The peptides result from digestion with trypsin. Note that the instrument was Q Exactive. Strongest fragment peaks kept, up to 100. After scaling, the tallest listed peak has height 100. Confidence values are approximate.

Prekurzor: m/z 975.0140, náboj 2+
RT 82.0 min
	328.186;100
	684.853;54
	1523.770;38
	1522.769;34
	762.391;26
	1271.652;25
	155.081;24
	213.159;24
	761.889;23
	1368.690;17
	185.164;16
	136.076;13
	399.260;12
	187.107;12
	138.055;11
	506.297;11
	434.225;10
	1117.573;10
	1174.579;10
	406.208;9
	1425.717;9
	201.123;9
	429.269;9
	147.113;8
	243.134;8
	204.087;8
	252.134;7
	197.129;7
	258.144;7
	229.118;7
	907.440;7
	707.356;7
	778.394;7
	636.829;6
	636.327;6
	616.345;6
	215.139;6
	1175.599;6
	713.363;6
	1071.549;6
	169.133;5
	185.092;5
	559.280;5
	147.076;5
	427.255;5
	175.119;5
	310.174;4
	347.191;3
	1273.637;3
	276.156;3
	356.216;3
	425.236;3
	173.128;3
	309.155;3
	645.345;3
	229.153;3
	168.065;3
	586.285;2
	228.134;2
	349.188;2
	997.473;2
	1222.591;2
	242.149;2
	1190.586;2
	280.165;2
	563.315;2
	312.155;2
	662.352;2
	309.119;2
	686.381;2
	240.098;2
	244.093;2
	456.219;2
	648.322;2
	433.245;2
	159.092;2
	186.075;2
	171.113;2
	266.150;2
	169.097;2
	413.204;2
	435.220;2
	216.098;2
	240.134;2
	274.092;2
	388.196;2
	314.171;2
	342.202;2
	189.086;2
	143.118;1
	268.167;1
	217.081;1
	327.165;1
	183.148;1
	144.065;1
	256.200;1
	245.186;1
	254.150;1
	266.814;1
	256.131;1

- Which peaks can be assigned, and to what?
  147.11 → y1
276.16 → y2
347.19 → y3
434.23 → y4
707.36 → y7
778.39 → y8
907.44 → y9
1117.57 → y11
1271.65 → y13
636.33 → y13++
1368.69 → y14
684.85 → y14++
1425.72 → y15
713.36 → y15++
1522.77 → y16
761.89 → y16++
213.16 → b2
328.19 → b3
427.26 → b4
258.14 → y2-H2O
310.17 → b3-H2O
506.30 → b5-H2O
563.32 → b6-H2O
185.16 → a2
399.26 → a4
155.08 → PG internal
169.10 → SV-H2O internal
169.13 → VP-CO internal
187.11 → SV internal
197.13 → VP internal
201.12 → LD-CO internal
215.14 → IE-CO internal
229.12 → LD internal
243.13 → IE internal
252.13 → PGP internal
254.15 → VPG internal
268.17 → GPI internal
309.16 → GPPG internal
312.16 → DVP internal
314.17 → IEA internal
349.19 → PGPP internal
406.21 → PGPPG internal
425.24 → LDVP internal
636.83 → y13++ iso1
762.39 → y16++ iso1
1523.77 → y16 iso1

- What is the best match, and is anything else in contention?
  VLDVPGPPGPIEASSVSAEK
How sure: near certain
Next best: none found

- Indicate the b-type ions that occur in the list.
  b2, b3 and b4.

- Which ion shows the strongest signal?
  The peak at m/z 328.186 belongs to b3, i.e. the first 3 residues (VLD), charge 1+.